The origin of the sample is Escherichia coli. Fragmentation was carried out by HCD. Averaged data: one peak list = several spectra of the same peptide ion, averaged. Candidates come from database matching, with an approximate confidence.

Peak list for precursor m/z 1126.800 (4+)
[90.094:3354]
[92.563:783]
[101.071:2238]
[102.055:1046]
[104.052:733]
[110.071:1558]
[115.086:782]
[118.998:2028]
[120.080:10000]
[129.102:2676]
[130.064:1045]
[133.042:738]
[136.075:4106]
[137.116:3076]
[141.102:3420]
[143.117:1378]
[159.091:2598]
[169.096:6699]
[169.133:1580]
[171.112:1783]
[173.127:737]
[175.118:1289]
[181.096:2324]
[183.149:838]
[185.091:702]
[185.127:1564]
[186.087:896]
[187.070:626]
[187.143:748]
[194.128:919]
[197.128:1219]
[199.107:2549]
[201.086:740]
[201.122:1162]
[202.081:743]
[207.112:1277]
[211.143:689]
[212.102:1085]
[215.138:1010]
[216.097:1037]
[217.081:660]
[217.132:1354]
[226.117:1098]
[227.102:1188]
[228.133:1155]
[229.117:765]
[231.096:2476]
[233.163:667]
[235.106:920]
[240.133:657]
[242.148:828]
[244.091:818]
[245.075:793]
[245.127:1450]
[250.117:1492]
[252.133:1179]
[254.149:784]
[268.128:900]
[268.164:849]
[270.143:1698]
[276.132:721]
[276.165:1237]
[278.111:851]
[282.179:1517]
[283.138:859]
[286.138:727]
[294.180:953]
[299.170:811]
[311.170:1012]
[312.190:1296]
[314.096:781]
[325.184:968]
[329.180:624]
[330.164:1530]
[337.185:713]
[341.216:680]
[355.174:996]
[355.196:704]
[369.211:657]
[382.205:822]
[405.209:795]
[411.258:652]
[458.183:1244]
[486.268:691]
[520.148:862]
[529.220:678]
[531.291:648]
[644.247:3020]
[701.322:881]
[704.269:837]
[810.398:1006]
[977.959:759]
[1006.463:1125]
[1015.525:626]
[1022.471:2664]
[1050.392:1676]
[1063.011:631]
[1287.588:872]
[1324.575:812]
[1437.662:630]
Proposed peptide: TEVVNYC[Carbamidomethyl]TEAPFIQTLCPTLVLGPGSINQAHQPDEYLETR, 90%
PTMs: carbamidomethylation on C7; Elemental formula: C198H307N51O65S2; Matched intensity: 31%; From protein: Acetylornithine deacetylase (argE, P23908); Location: 325-364; Species: Escherichia coli; Residues whose order the peaks leave open: T1-E2, V4-V21, P24-A30, H31-Q32, P33-D34, E35-L37
Marked peaks: 101.071: imm. Q; 102.055: imm. E; 110.071: imm. H; 120.080: imm. F; 133.042: imm. C(cam); 136.075: imm. Y; 175.118: y1; 212.102: int. GPG; 231.096: b2; 268.164: int. LGP; 276.165: y2; 294.180: int. PTL-18; 312.190: int. PTL; 325.184: int. LGPG; 330.164: b3; 355.196: int. PGSI; 405.209: y3; 411.258: int. PTLV; 486.268: int. PFIQ; 810.398: y6; 977.959: y17(2+); 1006.463: y18(2+); 1022.471: y8; 1063.011: y19(2+); 1287.588: y10